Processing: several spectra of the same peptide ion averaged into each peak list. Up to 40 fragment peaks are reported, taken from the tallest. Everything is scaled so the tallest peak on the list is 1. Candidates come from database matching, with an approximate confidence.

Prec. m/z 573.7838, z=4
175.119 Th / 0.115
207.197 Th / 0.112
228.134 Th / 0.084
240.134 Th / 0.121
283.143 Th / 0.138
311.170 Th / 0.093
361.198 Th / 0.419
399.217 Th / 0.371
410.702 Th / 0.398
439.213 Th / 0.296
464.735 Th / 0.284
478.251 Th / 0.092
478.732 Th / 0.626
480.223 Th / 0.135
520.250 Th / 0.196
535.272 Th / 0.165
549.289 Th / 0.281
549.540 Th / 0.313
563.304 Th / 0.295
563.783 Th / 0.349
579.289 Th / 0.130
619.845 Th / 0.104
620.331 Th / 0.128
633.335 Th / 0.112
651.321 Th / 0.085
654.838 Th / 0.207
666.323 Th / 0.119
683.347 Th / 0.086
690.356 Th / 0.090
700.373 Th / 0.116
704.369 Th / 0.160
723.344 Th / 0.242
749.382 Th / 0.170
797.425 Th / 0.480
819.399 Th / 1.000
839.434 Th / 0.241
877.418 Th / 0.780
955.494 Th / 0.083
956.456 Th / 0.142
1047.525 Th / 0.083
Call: RYAEIADHLGLSAPGDRT[Phospho]AAK - 95%
Modified residues: phosphorylation on T18
Backbone bonds with an ion: 8 of 20
Protein match: Bifunctional aldehyde-alcohol dehydrogenase AdhE (adhE, P0A9Q7)
Taxon: Escherichia coli
Residues whose order the peaks leave open: R1-E4, S12-K21
Fragment annotation:
ion	m/z
b4	520.250
b5	633.335
b6	704.369
b7	819.399
b8	956.456
b8(2+)	478.732
b9(2+)	535.272
b10(2+)	563.783
b11(2+)	620.331
y7-H3PO4	700.373
y8-H3PO4	797.425
y8-H3PO4(2+)	399.217
y10-H3PO4	955.494
y10-H3PO4(2+)	478.251
y12-H3PO4(2+)	563.304
y13-H3PO4(2+)	619.845
b12-H2O(2+)	654.838
b13-H2O(2+)	690.356
p-H3PO4(4+)	549.289
p-H3PO4(4+) 13C	549.540

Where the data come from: Taxon: Escherichia coli. Ions fragmented via HCD.